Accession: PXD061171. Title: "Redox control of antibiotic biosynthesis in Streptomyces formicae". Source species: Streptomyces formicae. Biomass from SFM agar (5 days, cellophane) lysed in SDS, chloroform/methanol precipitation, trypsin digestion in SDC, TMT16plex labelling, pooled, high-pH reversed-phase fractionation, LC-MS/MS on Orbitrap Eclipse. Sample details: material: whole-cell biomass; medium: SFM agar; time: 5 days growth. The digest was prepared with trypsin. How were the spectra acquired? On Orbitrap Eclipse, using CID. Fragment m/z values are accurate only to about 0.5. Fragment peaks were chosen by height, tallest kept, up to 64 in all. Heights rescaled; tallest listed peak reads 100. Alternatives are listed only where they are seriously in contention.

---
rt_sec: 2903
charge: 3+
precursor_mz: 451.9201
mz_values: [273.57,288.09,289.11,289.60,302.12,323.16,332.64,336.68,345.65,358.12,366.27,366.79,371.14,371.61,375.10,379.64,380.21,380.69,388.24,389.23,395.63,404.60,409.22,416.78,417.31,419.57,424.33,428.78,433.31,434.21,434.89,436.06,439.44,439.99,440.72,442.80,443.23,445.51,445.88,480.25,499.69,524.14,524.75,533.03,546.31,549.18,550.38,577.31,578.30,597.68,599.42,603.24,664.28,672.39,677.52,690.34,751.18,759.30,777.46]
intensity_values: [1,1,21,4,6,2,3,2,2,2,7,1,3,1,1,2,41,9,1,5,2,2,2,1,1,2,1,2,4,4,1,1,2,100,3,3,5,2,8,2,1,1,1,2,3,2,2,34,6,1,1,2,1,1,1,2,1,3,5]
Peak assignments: 289.11 [y5^2], 332.64 [y6^2], 380.21 [b5-H2O^2], 389.23 [b5^2], 433.31 [b1], 480.25 [y4], 546.31 [b2], 577.31 [y5], 578.30 [y5 M+1], 777.46 [b5]
Peptide: (tmtpro)-QLGSSPAAYR 99%
PTMs: a TMTpro tag on the N-terminus
Chemical formula: C53[13C]7H97N15[15N]2O18
Observed mass: 1352.738 Da